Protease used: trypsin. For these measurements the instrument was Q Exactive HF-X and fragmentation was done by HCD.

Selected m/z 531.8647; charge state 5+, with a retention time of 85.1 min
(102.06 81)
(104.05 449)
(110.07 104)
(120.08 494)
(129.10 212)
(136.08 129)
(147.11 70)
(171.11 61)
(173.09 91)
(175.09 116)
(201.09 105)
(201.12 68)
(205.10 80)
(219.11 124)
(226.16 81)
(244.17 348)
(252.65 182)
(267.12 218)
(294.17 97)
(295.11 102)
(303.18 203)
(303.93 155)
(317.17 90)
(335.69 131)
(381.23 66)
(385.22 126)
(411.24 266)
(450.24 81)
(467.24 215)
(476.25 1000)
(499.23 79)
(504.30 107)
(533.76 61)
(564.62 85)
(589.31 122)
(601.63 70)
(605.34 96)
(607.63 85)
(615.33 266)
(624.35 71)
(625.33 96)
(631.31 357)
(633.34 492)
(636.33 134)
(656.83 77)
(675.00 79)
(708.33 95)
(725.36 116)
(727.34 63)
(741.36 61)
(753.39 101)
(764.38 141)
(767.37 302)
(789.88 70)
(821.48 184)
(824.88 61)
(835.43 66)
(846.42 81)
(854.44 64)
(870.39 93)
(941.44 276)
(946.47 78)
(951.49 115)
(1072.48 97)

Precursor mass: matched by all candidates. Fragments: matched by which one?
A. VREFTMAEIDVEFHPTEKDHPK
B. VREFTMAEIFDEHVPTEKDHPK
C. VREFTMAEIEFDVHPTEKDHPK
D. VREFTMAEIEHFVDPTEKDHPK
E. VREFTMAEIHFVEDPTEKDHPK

D, VREFTMAEIEHFVDPTEKDHPK. Matched b and y ions stand at 19 for A, 19 for B, 20 for C, 22 for D and 20 for E.

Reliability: firm
Assignments: 102.06 = imm(E); 104.05 = imm(M); 110.07 = imm(H); 120.08 = imm(F); 129.10 = y(1)-H2O; 147.11 = y(1); 173.09 = int AE-CO; 201.09 = int AE; 226.16 = y(2)-H2O; 244.17 = y(2); 317.17 = b(5)++; 381.23 = y(3); 385.22 = b(3); 467.24 = y(8)-H2O++; 476.25 = y(8)++; 533.76 = y(9)++; 564.62 = y(14)+++; 607.63 = y(15)+++; 615.33 = b(5)-H2O; 624.35 = y(5); 631.31 = y(16)+++; 633.34 = b(5); 656.83 = y(11)++; 675.00 = y(17)+++; 708.33 = int PTEKDH; 725.36 = y(12)++; 753.39 = y(6); 764.38 = b(6); 789.88 = y(13)++; 846.42 = y(14)++; 854.44 = y(7); 946.47 = y(16)++; 951.49 = y(8)